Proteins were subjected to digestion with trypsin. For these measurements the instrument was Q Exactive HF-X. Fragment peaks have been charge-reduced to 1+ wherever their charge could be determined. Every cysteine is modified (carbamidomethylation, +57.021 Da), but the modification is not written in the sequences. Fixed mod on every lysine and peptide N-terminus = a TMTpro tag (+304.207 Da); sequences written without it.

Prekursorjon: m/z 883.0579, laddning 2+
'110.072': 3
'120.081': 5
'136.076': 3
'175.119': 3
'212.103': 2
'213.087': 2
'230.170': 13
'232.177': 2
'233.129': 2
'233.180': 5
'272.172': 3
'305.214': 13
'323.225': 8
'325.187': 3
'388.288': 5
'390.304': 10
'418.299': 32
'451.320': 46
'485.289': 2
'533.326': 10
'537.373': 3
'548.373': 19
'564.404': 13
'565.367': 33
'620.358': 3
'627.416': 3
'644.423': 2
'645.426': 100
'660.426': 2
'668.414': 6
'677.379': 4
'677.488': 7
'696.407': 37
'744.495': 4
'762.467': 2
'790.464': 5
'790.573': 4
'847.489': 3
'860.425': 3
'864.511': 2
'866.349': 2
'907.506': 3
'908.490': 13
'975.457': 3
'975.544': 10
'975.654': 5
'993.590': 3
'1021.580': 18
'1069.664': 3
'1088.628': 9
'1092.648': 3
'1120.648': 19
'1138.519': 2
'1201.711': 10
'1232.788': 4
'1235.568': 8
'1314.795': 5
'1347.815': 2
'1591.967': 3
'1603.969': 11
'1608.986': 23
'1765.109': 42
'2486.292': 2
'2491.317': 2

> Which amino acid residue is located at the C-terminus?
K (lysine).

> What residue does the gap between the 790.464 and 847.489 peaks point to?
That is a gap of 57.025, so it matches glycine (G) (residue mass 57.021).

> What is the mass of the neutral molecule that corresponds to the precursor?
Subtract 1.00728 from the m/z and multiply the result by 2: 1764.101 Da.

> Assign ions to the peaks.
y1+	451.320
y2+	564.404
y3+	677.488
y4+	790.573
y6+	975.654
y9+	1232.788
y10+	1347.815
b1+	418.299
b2+	533.326
b3+	620.358
b4+	677.379
b5+	790.464
b6+	847.489
b7+	975.544
b8+	1088.628
b9+	1201.711
b10+	1314.795
a1+	390.304
a5+	762.467
prec+	1765.109
whole tag	305.214

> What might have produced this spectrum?
LN[+0.9840]SGLGQLILK [high, 99%]

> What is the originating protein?
Actin-binding LIM protein 1 isoform X1 (ABLIM1, A0A9F5IES7), residues 579 to 589.

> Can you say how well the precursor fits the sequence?
The mass error is +0.4 ppm, as the calculated m/z is 883.0576.

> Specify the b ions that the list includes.
b1, b2, b3, b4, b5, b6, b7, b8, b9 and b10.